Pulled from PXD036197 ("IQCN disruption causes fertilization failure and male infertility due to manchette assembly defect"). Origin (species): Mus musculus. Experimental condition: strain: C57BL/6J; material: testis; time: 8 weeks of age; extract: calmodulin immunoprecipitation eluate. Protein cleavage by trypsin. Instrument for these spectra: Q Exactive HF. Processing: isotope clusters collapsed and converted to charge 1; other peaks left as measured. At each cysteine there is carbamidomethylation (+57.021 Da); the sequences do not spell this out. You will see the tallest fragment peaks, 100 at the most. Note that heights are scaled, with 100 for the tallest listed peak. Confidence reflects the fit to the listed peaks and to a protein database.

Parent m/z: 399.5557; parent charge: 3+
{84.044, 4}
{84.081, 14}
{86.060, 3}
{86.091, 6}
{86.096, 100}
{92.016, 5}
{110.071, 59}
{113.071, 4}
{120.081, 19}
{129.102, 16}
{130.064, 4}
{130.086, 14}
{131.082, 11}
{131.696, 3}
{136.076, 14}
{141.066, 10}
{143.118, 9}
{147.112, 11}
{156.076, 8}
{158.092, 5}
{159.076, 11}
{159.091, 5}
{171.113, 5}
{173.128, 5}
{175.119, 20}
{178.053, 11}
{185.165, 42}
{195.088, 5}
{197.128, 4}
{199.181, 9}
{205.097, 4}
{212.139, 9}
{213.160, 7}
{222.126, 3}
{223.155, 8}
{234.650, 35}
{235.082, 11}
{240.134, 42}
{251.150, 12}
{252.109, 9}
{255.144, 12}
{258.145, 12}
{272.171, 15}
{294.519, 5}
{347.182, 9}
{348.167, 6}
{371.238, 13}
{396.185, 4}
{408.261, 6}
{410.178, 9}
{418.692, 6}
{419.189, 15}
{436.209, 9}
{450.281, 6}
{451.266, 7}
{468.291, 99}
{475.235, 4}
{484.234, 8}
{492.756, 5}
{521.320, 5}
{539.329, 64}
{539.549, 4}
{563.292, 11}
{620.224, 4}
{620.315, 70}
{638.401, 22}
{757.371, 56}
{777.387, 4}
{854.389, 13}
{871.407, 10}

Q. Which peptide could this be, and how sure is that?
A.
1) VIINHGYQPR 99%

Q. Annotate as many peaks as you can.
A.
175.119: y1+
272.171: y2+
563.292: y4+
620.315: y5+
757.371: y6+
871.407: y7+
436.209: y7++
492.756: y8++
213.160: b2+
158.092: y1-NH3+
255.144: y2-NH3+
854.389: y7-NH3+
484.234: y8-NH3++
185.165: a2+
195.088: int(HG)
252.109: int(NH)
84.044: immonium Q-NH3
86.096: immonium L/I
110.071: immonium H
136.076: immonium Y

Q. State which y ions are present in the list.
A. y1, y2, y4, y5, y6, y7 and y8.

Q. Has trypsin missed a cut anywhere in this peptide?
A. There are none.